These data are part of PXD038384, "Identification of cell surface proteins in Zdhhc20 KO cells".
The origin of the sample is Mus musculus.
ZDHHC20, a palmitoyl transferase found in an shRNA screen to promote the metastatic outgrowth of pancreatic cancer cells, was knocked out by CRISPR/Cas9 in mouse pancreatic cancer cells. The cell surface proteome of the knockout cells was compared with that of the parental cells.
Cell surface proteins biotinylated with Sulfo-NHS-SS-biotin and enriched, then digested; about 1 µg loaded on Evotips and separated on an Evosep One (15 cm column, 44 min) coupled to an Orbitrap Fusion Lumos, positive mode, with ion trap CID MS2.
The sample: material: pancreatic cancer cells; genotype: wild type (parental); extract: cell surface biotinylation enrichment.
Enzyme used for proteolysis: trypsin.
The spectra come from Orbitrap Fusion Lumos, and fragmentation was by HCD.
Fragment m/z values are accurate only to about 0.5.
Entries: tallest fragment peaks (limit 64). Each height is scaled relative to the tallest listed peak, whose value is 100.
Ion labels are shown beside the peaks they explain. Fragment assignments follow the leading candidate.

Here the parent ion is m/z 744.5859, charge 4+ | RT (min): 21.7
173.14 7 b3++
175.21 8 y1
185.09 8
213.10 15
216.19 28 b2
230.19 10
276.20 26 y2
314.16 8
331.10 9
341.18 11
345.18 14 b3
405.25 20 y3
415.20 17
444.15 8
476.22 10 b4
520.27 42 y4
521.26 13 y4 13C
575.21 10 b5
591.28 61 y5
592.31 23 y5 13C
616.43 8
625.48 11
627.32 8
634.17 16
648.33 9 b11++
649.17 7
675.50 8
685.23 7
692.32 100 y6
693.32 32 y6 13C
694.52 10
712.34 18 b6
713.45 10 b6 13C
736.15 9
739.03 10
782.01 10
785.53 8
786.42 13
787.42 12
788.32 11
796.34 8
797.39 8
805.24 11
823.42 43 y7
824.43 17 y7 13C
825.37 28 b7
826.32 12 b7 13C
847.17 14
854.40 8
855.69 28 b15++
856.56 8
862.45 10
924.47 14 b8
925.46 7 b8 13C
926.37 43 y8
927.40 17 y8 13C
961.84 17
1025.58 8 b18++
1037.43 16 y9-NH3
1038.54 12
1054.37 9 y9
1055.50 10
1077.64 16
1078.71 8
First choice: SQEMVHLVNKEPSETPDQCMTADETR
Match probability: 0.99
Also possible: none
Formula: C120H195N35O47S3
Precursor mass error: +1.3 ppm
Bonds covered: 18 of 25
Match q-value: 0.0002
Measured neutral mass: 2974.314 Da
Residues whose order the peaks leave open: S1-Q2, N9-E11, P12-T15, P16-D17